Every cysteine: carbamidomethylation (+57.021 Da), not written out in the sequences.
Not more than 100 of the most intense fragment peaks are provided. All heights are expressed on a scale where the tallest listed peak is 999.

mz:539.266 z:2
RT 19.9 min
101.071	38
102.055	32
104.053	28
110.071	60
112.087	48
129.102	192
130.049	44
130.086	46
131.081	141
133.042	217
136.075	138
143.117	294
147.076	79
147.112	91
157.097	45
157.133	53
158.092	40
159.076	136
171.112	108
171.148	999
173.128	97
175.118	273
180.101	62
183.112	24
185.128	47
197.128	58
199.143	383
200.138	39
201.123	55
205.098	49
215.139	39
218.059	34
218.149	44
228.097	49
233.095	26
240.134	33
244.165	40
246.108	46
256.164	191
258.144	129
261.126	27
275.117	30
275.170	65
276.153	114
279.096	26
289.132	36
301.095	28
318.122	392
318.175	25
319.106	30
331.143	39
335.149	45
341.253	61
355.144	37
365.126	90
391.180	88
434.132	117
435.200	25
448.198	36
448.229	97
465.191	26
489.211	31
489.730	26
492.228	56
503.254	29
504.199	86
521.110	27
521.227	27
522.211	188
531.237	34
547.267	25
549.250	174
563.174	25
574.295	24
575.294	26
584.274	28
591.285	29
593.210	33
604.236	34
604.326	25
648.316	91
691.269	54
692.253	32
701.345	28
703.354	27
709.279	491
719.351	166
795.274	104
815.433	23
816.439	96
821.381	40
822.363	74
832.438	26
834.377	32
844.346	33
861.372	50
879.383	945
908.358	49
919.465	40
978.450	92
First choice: VVGICGTDEK [99%]
Modifications: only the fixed ones | Formula: C44H76N12O17S | Calculated monoisotopic mass: 1076.5172 Da | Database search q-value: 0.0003 | Observed mass: 1076.517 Da
Fragment assignments:
ion	m/z
imm. E	102.055
y1-H2O	129.102
y1-NH3	130.086
int. GT-CO	131.081
imm. C(cam)	133.042
int. GI-CO	143.117
y1	147.112
int. VG	157.097
int. GT	159.076
int. GI	171.112
a2	171.148
b2	199.143
int. CG	218.059
b3	256.164
y2-H2O	258.144
y2	276.153
int. CGT-H2O	301.095
int. CGT	319.106
int. GIC	331.143
y6^2+	355.144
y3	391.180
int. CGTD	434.132
y9^2+	489.730
y4	492.228
y5-H2O	531.237
y5	549.250
y6-H2O	691.269
y6-NH3	692.253
y6	709.279
y7	822.363
y8-H2O	861.372
y8	879.383
y9	978.450

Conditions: Sample from Actinia fragacea. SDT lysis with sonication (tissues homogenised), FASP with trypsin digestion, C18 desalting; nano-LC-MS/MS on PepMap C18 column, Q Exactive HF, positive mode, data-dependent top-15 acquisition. Enzymatic digestion was performed using trypsin. Data acquired on Q Exactive HF.